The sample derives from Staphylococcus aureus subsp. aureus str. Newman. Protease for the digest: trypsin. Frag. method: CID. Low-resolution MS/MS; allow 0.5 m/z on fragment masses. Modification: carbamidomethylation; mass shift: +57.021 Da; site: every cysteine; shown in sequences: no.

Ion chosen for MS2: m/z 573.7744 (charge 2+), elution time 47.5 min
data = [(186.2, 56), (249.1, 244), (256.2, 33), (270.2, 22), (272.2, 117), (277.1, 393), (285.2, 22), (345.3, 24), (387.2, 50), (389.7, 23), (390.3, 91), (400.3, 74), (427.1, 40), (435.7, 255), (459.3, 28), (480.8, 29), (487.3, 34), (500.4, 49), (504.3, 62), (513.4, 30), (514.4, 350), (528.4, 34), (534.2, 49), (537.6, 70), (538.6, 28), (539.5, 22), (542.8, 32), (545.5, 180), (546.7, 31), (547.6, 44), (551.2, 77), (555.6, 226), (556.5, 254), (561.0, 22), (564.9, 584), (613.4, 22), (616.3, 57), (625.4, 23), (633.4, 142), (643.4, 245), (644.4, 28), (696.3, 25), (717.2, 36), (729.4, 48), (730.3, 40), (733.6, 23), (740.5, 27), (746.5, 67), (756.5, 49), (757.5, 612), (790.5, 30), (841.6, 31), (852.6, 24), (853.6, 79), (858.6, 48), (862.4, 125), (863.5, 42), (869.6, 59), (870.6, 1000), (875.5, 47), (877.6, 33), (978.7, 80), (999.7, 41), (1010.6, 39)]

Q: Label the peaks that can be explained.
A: 272.2 y2 +SR(+10); 400.3 y3 +Q; 514.4 y4 +N; 643.4 y5 +E; 757.5 y6 +N; 870.6 y7 +L; 435.7 y7++; 999.7 y8 +E; 277.1 b2 +FE; 390.3 b3 +L; 504.3 b4 +N; 633.4 b5 +E; 875.5 b7 +NQ; 625.4 y5-H2O; 740.5 y6-NH3; 853.6 y7-NH3; 487.3 b4-NH3; 616.3 b5-NH3; 729.4 b6-H2O; 249.1 a2; 564.9 prec-H2O++; 644.4 y5 13C

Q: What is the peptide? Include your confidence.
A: FELNENQSR(+10)
Reliability: 99%

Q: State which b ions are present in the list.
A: b2, b3, b4, b5 and b7.